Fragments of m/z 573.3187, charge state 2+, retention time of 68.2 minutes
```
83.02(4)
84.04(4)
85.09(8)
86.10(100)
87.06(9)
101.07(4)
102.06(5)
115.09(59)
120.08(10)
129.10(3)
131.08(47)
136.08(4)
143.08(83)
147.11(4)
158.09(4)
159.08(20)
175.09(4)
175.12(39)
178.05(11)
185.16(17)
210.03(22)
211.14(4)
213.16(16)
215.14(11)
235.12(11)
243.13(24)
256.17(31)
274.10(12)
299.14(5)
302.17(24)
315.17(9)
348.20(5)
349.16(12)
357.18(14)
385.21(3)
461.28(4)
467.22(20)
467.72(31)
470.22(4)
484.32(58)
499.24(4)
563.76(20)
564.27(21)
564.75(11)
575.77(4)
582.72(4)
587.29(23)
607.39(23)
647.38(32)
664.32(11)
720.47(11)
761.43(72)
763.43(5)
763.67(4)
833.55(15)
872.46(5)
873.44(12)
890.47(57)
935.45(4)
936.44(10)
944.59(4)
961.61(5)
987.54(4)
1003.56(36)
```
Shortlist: {"(+43.01)-VLENYPLVR": "85%", "none of these": "15%"}
PTMs: carbamylation on the N-terminus
Chemical formula: C52H84N14O15
Calculated monoisotopic mass: 1144.6241 Da
Precursor error: -1.1 ppm
Matched intensity: 60%
Bonds covered: 6 of 8
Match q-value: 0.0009
Protein match: Ferredoxin--NADP reductase (petH, Q55318)
Location: 140-148
Species: Synechocystis sp.
Residues the ladder does not order: P6-V8
Fragment annotation:
imm(E-H2O) 84.04
imm(L/I) 86.10
imm(N) 87.06
imm(E) 102.06
a1 115.09
imm(Y) 136.08
b1 143.08
y1-NH3 158.09
y1 175.12
int(LV-CO) 185.16
int(PL) 211.14
int(LV) 213.16
int(LE-CO) 215.14
int(LE) 243.13
b2 256.17
int(LEN) 357.18
b3 385.21
y4 484.32
y5 647.38
y6 761.43
y7-NH3 873.44
y7 890.47
y8 1003.56

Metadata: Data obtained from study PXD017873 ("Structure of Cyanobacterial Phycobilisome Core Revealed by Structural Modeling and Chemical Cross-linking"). Sample source (organism): Synechocystis sp. PCC 6803 substr. GT-S. Conditions of this sample: treatment: BS3 chemical cross-linking. enzyme=trypsin. The data come from Q Exactive HF.